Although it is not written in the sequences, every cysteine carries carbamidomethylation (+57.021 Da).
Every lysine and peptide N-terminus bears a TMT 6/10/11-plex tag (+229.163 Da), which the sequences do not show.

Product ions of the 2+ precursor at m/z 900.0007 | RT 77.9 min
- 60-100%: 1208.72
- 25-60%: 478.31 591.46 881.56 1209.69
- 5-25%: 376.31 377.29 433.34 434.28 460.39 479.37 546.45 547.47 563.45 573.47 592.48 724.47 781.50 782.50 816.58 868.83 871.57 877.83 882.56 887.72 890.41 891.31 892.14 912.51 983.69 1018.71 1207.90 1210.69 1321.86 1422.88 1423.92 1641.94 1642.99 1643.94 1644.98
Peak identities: 376.31: y(1) +K, 433.34: y(2) +G, 724.47: y(4) +YQ, 781.50: y(5) +G, 912.51: y(6) +M, 983.69: y(7) +A, 1208.72: y(9) +PQ, 1321.86: y(10) +L, 1422.88: y(11) +T, 377.29: b(1) +F, 478.31: b(2) +T, 591.46: b(3) +L, 816.58: b(5) +PQ, 887.72: b(6) +A, 1018.71: b(7) +M, 460.39: b(2)-H2O, 573.47: b(3)-H2O, 563.45: a(3), 891.31: precursor-H2O^2, 479.37: b(2) M+1, 592.48: b(3) M+1, 782.50: y(5) M+1, 1209.69: y(9) M+1, 1423.92: y(11) M+1
Interpretation: FTLPQAMGYQGK
ID confidence: 99%
Modified residues: only the fixed ones | Monoisotopic mass: 1797.9853 Da | Precursor mass error: +0.8 ppm | Explained intensity: 71% | Bond coverage: 9 of 11 | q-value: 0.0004 | From protein: Glycosyl transferase family 8 (Synpcc7942_1271, Q31NR8) | Position in protein: 60-71 | Residues the ladder does not order: P4-Q5, Y9-Q10

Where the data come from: The sample originates from Synechococcus elongatus PCC 7942 = FACHB-805. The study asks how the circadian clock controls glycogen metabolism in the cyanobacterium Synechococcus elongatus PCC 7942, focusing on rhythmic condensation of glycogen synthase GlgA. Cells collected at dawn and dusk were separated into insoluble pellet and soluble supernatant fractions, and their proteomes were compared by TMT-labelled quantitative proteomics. Pellet and supernatant proteins chloroform-methanol extracted, trypsin digested, TMT labelled and fractionated; nano C18 Reprosil column, 180 min ACN gradient, Orbitrap Fusion Lumos DDA top20 HCD. Sample details: strain: PCC 7942; time: dusk; extract: soluble supernatant fraction. The digest was prepared with trypsin. Precursors were fragmented using CID; instrument: Orbitrap Fusion Lumos. Fragment masses are of low resolution, good to about 0.5 m/z.